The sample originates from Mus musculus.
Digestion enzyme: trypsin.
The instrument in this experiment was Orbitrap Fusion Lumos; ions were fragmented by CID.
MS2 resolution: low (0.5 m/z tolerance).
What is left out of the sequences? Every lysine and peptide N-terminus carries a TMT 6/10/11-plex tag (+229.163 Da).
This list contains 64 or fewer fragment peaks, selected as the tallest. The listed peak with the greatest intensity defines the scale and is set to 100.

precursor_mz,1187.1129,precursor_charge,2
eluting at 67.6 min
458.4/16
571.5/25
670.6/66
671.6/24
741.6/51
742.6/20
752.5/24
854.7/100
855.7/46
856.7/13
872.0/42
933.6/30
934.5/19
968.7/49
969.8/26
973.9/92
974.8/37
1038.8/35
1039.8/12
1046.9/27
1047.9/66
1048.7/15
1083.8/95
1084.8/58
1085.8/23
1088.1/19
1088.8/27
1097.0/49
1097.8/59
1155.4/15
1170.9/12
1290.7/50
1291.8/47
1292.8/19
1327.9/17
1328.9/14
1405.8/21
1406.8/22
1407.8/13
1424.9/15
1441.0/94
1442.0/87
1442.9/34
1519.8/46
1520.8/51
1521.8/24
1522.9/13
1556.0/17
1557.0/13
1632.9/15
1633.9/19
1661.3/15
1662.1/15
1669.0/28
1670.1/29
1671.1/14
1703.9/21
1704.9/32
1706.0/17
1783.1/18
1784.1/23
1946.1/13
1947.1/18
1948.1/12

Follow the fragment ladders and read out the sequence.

The 2+ precursor ion, m/z 1187.1129, has neutral mass 2372.211 Da.

Stepping through the y ions from the C-terminus, beginning from water plus a proton (19.018):
y? 933.6: +914.6 = an unassigned stretch
y? 1290.7: +357.1 = perhaps K(+229.16)
y? 1405.8: +115.1 = D
y? 1519.8: +114.0 = N
y? 1632.9: +113.1 = L/I
y? 1703.9: +71.0 = A
MH+ minus the last y ion: 669.3 = an unassigned stretch

Start at 1.007 (a proton) and follow the b series from the N-terminus:
b2 458.4: +457.4 = a gap that may be D + L/I, or E + V, or M + P, or N + N, after taking off the terminal +229.16 (this step gives no order)
b3 571.5: +113.1 = L/I
b4 670.6: +99.1 = V
b5 741.6: +71.0 = A
b6 854.7: +113.1 = L/I
b7 968.7: +114.0 = N
b8 1083.8: +115.1 = D
b10 1327.9: +244.1 = a gap that may be D + E, or F + P, or L/I + M, or M(+15.99) + P (this step gives no order)
b11 1441.0: +113.1 = L/I
b12 1556.0: +115.0 = D
b13 1669.0: +113.0 = L/I
b14 1783.1: +114.1 = N
b15 1946.1: +163.0 = Y
Gap between the last b ion and the whole peptide (MH+, less water): 409.1 = an unassigned stretch

Reading, N- to C-terminus: [gap 457.4]LVALND[gap 244.1]LDLNY[gap 409.1] (unresolved stretches are given as masses). Each L may be isoleucine.

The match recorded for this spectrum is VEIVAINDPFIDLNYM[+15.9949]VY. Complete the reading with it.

- [+229.1629]-VE: calculated 457.274, observed 457.4
- PF: calculated 244.121, observed 244.1
- M[+15.9949]VY: calculated 409.167, observed 409.1
Total: 2372.218 Da calculated, 2372.211 Da from the precursor.

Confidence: 99%
Fragment annotation: b6 at 854.7 | b8 at 1083.8 | b11 at 1441.0 | b11 isotope at 1442.0 | b4 at 670.6 | b8 isotope at 1084.8 | y12 isotope at 1520.8 | b5 at 741.6 | y10 at 1290.7 | b7 at 968.7 | y10 isotope at 1291.8 | b6 isotope at 855.7 | y12 at 1519.8 | y7 at 933.6 | b13 isotope at 1670.1 | b13 at 1669.0 | b7 isotope at 969.8 | b3 at 571.5 | b4 isotope at 671.6 | b14 isotope at 1784.1 | y11 isotope at 1406.8 | y11 at 1405.8 | y14 at 1703.9 | b5 isotope at 742.6 | y7 isotope at 934.5 | b14 at 1783.1 | b15 isotope at 1947.1 | b10 at 1327.9 | b12 at 1556.0 | b2 at 458.4 | y13 at 1632.9 | b10 isotope at 1328.9 | b12 isotope at 1557.0 | b15 at 1946.1